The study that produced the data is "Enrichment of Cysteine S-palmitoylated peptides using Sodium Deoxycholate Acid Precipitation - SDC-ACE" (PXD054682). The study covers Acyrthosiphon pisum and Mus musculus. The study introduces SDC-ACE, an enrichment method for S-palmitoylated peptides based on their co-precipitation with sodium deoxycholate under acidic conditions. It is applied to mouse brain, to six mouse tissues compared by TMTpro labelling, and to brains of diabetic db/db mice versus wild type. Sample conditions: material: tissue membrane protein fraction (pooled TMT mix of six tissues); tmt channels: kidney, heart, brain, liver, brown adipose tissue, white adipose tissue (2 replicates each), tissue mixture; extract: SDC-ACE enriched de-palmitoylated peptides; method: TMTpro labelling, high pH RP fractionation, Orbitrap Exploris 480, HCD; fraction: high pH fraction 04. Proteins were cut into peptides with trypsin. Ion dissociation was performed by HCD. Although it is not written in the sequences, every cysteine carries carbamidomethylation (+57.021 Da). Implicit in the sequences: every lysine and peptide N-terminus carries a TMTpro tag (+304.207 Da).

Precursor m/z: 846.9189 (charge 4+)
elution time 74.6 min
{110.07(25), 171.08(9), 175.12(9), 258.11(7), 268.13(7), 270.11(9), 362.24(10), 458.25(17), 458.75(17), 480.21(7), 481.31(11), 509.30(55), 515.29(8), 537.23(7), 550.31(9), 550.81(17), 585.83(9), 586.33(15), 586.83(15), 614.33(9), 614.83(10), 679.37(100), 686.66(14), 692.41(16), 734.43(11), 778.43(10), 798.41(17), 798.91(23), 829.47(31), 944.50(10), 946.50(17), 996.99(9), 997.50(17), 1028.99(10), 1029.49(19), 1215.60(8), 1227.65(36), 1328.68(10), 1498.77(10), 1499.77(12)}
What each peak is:
175.12,y1 +R
692.41,y6
829.47,y7 +H
944.50,y8 +D
1227.65,y11 +PSV
614.33,y11^2
798.41,y15^2
1028.99,y20^2
362.24,b1 +G
509.30,b2 +F
679.37,b4 +P(+15.99)G
946.50,b7 +PP(+15.99)G
1215.60,b10 +PDG
1328.68,b11 +L
996.99,y20-CH4SO^2
481.31,a2
171.08,int P(+15.99)G
258.11,int P(+15.99)GS
268.13,int P(+15.99)GP
270.11,int GPD
480.21,int PP(+15.99)GPD
537.23,int PP(+15.99)GPDG
110.07,imm(H)
614.83,y11^2 M+1
798.91,y15^2 M+1
997.50,y20-CH4SO^2 M+1
1029.49,y20^2 M+1
Putative peptide: GFP(+15.99)GPP(+15.99)GPDGLP(+15.99)GSM(+15.99)GPP(+15.99)GTPSVDHGFLVTR [35%]